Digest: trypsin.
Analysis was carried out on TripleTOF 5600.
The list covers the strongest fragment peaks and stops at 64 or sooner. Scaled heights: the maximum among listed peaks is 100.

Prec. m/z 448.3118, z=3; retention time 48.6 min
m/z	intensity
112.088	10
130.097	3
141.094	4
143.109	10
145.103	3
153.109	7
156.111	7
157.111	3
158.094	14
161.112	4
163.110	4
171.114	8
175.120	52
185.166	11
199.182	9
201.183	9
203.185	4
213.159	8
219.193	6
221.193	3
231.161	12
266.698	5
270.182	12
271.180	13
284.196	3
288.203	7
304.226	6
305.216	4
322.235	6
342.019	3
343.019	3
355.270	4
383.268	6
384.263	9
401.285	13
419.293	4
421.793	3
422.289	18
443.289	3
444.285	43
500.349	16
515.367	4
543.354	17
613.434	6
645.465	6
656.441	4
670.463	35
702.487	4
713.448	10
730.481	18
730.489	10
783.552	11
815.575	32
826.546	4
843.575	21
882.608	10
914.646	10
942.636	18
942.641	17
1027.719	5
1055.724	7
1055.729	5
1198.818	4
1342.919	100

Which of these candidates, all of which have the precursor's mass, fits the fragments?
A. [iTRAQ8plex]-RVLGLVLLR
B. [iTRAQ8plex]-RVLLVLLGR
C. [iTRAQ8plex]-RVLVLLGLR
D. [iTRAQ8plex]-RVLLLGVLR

A, peptide [iTRAQ8plex]-RVLGLVLLR. In terms of matched b and y ions, the counts are 14 for A, 5 for B, 7 for C and 8 for D.

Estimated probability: 99%
Fragment matches: 112.09 -> R-NH3 immonium | 158.09 -> y1-NH3 | 171.11 -> int LG | 175.12 -> y1 | 185.17 -> int VL-CO | 213.16 -> int VL | 231.16 -> b1(2+) | 270.18 -> int VLG | 271.18 -> y2-NH3 | 284.20 -> int LGL | 288.20 -> y2 | 305.22 -> tag ion | 383.27 -> int VLGL | 384.26 -> y3-NH3 | 401.29 -> y3 | 422.29 -> b5(2+) | 500.35 -> y4 | 543.35 -> b2-NH3 | 613.43 -> y5 | 645.47 -> a3 | 656.44 -> b3-NH3 | 670.46 -> y6 | 713.45 -> b4-NH3 | 730.49 -> b4 | 783.55 -> y7 | 815.58 -> a5 | 826.55 -> b5-NH3 | 843.58 -> b5 | 882.61 -> y8 | 914.65 -> a6 | 942.64 -> b6 | 1055.72 -> b7 | 1342.92 -> precursor